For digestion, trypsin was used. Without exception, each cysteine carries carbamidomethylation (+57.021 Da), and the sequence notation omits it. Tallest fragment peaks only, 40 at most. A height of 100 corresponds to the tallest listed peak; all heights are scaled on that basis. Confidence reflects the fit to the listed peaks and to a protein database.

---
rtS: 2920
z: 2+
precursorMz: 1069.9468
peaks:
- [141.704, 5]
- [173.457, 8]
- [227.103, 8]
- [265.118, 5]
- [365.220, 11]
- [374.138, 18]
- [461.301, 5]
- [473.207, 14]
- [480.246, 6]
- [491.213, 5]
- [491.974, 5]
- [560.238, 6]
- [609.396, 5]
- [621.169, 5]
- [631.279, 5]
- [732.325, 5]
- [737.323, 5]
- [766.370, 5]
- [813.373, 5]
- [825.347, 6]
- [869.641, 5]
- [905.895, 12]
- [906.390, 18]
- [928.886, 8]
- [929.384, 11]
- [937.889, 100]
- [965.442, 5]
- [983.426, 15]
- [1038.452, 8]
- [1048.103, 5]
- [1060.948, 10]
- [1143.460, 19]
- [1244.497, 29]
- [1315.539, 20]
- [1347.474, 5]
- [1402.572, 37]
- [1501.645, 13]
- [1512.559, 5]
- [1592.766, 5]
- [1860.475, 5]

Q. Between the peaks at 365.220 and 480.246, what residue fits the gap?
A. A difference of 115.026 is observed; it matches aspartate (D), residue mass 115.027.

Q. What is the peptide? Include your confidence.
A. YTPEM(ox)VSATCGCSQADFAK
P(correct): 99%
Competing matches: none

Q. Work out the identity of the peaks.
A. int. PE (227.103), b(2) (265.118), y(3) (365.220), int. PEM(ox) (374.138), b(4)-H2O (473.207), y(4) (480.246), b(4) (491.213), int. PEM(ox)VS (560.238), int. PEM(ox)VSA (631.279), b(6) (737.323), y(7) (766.370), y(17)-CH4SO^2 (905.895), y(17)-CH4SO^2 iso1 (906.390), y(17)-H2O^2 (928.886), y(17)-NH3^2 (929.384), y(17)^2 (937.889), y(9) (983.426), precursor-H2O^2 (1060.948), y(10) (1143.460), y(11) (1244.497), y(12) (1315.539), y(13) (1402.572), y(14) (1501.645)

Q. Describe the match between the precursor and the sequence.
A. A theoretical m/z of 1069.9450 puts the error at +1.7 ppm.